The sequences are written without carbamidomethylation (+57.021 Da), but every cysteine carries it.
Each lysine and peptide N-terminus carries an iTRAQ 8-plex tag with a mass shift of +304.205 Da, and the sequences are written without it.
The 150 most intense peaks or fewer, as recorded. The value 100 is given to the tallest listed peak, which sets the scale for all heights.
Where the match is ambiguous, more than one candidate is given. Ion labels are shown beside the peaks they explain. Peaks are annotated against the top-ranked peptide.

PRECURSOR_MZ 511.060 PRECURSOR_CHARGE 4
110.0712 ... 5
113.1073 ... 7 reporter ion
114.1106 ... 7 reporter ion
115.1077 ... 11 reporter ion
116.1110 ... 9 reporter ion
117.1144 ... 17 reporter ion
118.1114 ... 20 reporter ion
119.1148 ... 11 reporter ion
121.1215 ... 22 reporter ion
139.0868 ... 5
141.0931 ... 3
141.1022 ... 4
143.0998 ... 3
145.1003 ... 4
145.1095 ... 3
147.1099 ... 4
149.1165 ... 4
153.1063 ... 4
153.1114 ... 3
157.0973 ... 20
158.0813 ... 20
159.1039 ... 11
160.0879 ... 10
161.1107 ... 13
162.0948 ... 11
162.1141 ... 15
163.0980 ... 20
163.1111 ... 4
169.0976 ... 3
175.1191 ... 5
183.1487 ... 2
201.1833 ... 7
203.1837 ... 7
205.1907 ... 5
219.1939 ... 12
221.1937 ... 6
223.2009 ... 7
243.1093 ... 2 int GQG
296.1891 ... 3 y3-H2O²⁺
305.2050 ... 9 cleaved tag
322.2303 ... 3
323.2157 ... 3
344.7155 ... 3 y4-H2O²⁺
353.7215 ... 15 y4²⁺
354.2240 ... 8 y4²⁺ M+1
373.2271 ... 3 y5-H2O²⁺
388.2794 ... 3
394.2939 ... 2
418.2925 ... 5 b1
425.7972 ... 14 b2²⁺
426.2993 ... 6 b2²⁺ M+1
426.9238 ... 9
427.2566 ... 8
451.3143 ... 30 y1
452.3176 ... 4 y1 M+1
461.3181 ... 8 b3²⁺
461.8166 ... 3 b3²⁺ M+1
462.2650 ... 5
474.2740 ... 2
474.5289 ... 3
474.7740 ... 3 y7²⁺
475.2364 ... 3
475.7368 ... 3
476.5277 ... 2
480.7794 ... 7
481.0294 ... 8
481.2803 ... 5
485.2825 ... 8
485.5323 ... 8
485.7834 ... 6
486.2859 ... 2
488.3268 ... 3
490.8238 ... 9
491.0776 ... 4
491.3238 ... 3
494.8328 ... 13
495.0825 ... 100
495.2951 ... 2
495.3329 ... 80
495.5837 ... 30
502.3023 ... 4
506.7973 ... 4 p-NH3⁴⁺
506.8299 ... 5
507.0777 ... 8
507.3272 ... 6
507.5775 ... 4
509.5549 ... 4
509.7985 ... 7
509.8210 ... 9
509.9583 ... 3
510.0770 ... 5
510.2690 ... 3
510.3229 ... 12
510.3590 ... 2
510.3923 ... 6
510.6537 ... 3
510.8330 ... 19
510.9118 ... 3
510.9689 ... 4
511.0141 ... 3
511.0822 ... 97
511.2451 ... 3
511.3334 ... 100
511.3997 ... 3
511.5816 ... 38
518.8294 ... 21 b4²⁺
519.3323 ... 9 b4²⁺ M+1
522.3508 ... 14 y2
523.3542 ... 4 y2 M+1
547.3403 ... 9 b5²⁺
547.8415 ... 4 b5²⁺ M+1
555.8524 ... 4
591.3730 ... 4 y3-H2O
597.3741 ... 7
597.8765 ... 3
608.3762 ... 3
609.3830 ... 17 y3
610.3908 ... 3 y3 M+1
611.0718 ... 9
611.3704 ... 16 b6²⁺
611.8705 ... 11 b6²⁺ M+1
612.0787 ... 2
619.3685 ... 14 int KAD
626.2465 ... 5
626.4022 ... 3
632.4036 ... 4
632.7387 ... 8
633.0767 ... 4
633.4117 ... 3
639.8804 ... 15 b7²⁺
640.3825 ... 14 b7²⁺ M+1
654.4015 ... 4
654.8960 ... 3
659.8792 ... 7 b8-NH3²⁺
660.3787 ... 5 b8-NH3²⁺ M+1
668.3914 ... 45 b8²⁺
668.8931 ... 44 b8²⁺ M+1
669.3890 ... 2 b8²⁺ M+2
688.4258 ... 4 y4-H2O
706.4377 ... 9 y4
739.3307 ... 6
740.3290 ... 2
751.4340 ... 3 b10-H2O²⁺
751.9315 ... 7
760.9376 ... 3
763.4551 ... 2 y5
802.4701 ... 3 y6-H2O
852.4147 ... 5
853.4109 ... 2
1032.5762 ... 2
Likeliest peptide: LKADGQGGPSAK, 99%
Modifications: only the fixed ones; Molecular formula: C68[13C]21H153N24[15N]3O26; Measured neutral mass: 2040.211 Da; Order not fixed by the main ion series: none

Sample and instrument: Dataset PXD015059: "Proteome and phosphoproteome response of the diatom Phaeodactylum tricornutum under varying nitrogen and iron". The sample was obtained from Phaeodactylum tricornutum. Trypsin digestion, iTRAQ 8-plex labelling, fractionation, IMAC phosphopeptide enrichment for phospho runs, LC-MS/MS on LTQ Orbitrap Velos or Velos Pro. Sample details: material: cells; fraction: fraction 3. MS used: LTQ Orbitrap Velos.